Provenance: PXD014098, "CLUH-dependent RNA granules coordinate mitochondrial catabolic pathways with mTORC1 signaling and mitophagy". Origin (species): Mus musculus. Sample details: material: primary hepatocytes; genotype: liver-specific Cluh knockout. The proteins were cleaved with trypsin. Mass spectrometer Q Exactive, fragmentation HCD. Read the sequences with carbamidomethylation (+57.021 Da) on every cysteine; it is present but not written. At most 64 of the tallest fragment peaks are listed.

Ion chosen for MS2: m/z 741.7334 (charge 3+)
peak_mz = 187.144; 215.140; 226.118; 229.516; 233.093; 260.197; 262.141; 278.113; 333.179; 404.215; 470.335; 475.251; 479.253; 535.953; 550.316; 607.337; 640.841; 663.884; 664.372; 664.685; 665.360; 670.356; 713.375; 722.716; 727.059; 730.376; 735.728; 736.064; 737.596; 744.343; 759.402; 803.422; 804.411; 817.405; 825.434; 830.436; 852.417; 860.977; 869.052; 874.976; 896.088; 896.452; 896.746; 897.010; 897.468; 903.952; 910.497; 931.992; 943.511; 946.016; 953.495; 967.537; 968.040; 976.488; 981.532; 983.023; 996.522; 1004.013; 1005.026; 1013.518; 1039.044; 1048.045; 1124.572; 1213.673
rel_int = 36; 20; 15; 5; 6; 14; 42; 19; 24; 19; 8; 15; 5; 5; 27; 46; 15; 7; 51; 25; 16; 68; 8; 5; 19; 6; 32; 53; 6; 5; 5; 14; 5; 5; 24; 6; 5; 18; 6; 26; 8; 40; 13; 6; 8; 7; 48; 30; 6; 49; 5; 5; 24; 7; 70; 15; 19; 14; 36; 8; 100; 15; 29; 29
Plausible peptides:
1. LTPQGQRDLDRIAGQVAAAN[Deamidated]K [very strong, 99%]
Mass error: +0.7 ppm | Share of listed intensity explained: 66% | Source protein: Small ribosomal subunit protein eS19 (Rps19, Q9CZX8)
Peak labels: [(187.144, "a2"), (215.140, "b2"), (226.118, "internal PQ"), (262.141, "y2"), (333.179, "y3"), (404.215, "y4"), (475.251, "y5"), (550.316, "y11++"), (640.841, "b11++"), (664.372, "y13++"), (670.356, "y19+++"), (713.375, "y14-NH3++"), (735.728, "precursor-H2O+++"), (736.064, "precursor-NH3+++"), (759.402, "y8"), (825.434, "b15++"), (830.436, "y9"), (874.976, "b16++"), (896.452, "b8"), (910.497, "b17++"), (946.016, "b18++"), (981.532, "b19++"), (996.522, "y19-NH3++"), (1005.026, "y19++"), (1039.044, "b20++"), (1124.572, "b10")]